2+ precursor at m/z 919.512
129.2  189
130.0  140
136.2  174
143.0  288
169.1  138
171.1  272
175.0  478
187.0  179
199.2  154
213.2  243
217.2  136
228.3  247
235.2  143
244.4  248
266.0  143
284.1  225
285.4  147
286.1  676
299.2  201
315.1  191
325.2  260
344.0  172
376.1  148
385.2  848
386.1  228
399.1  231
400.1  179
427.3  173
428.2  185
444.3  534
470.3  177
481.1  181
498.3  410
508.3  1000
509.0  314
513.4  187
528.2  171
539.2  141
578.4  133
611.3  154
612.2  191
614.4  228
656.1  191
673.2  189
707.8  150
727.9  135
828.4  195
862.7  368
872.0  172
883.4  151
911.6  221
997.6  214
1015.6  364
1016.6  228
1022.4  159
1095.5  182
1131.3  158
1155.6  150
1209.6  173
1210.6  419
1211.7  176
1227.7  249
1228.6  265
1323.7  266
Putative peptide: DAVVLLPDYPVPDLRR
Estimated probability: 0.99
Modifications: none | Share of listed intensity explained: 47% | Protein: Putative Rieske 2Fe-2S iron-sulfur protein MSMEG_6410/MSMEI_6242 (MSMEG_6410, A0R635) | Neutral mass: 1837.009 Da | Order taken from the database: D1-A2, P7-D8, Y9-D13, L14-R15
Fragment assignments: 508.3 y8^2, 385.2 b4, 286.1 b3, 444.3 y3, 175.0 y1, 1210.6 y10-NH3, 498.3 b5, 1015.6 y8, 1323.7 y11-NH3, 1227.7 y10, 614.4 y10^2, 1016.6 y8 isotope, 386.1 b4 isotope, 997.6 y8-H2O, 187.0 b2, 470.3 a5, 1211.7 y10-NH3 isotope, 136.2 immonium Y, 427.3 y3-NH3, 611.3 b6, 169.1 b2-H2O

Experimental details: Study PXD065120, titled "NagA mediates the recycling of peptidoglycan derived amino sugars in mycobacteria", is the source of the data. Biological source: Mycolicibacterium smegmatis. Experimental condition: material: whole cells; medium: Middlebrook 7H9; time: mid-exponential phase (OD600 0.8); genotype: nagA deletion mutant. The protein sample was treated with trypsin for digestion. Measurements were performed with Orbitrap Fusion as the instrument. Low-resolution MS/MS; allow 0.5 m/z on fragment masses.